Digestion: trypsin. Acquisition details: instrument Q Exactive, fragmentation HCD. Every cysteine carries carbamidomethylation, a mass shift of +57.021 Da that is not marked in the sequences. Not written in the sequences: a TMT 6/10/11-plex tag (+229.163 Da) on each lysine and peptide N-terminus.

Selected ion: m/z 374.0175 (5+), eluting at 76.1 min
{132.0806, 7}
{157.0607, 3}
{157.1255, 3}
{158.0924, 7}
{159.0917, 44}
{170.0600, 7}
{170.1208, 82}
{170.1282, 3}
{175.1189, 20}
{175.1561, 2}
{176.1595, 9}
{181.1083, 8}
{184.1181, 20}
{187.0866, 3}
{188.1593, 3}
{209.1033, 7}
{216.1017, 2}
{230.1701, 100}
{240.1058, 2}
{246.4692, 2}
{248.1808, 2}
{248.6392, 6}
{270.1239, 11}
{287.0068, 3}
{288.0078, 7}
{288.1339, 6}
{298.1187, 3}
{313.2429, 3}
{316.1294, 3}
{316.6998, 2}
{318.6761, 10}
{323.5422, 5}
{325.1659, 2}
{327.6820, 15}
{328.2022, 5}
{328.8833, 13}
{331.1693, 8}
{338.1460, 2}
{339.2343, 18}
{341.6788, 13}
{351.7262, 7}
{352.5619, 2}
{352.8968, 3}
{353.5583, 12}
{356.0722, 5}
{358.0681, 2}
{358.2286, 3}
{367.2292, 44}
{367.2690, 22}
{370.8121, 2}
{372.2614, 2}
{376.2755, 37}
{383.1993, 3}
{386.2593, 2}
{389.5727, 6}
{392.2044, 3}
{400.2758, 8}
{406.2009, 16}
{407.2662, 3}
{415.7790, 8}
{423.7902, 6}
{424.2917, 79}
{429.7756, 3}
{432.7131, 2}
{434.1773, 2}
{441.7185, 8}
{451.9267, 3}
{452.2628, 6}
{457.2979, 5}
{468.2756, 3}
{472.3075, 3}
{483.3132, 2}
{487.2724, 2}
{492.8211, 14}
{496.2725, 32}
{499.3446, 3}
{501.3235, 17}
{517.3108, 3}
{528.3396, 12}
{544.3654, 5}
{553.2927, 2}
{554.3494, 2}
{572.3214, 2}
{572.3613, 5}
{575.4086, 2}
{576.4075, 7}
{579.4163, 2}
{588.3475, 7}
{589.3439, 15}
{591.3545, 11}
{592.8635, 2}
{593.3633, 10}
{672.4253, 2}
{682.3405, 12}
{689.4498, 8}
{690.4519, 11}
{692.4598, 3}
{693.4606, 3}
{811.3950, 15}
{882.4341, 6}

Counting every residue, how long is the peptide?
Its length is 9 residues.

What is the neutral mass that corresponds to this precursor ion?
1865.051 Da [(m/z − 1.00728) × 5].

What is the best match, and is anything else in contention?
HEWEAHNKK
Confidence in the match: almost certain
Alternative assignments: none close

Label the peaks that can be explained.
mz,ion
159.0917,imm(W)
181.1083,internal AH-CO
184.1181,b1^2
209.1033,internal AH
230.1701,whole tag
248.6392,b2^2
288.1339,internal EW-CO
298.1187,internal EW-H2O
316.1294,internal EW
328.8833,y4^3
338.1460,internal EAH
339.2343,a1
341.6788,b3^2
352.5619,y5^3
352.8968,y5^3+i
367.2292,b1
367.2690,y2^2
376.2755,y1
406.2009,b4^2
415.7790,y3-NH3^2
424.2917,y3^2
432.7131,b5-H2O^2
441.7185,b5^2
468.2756,a2
472.3075,internal NK
492.8211,y4^2
496.2725,b2
528.3396,y5^2
592.8635,y6^2
811.3950,b4
882.4341,b5

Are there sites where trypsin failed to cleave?
Yes; the enzyme missed 1, after K8.